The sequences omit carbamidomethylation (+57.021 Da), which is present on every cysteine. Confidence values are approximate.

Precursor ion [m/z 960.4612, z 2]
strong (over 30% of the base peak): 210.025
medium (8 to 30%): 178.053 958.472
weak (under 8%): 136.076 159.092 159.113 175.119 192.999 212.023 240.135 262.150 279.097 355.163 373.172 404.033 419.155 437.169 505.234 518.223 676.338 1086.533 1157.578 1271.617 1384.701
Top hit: YDGTVINAQPWGLGGESR (prob. 90%)
Formula: C84H126N24O28
Mass error: -4.9 ppm
Explained intensity: 26%
Bond coverage: 10 of 17
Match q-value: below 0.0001
Precursor neutral mass: 1918.908 Da
Peak assignments: 136.076 [immonium Y]; 159.092 [immonium W]; 175.119 [y1]; 262.150 [y2]; 279.097 [b2]; 373.172 [internal DGTV]; 419.155 [b4-H2O]; 437.169 [b4]; 505.234 [y5]; 518.223 [b5-H2O]; 958.472 [y9]; 1086.533 [y10]; 1157.578 [y11]; 1271.617 [y12]; 1384.701 [y13]

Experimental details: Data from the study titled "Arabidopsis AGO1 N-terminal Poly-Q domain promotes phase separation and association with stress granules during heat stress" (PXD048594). Species: Arabidopsis thaliana. The sample: material: seedlings, GFP immunoprecipitate. The protein sample was treated with trypsin for digestion. The experiment used Q Exactive Plus as its mass spectrometer.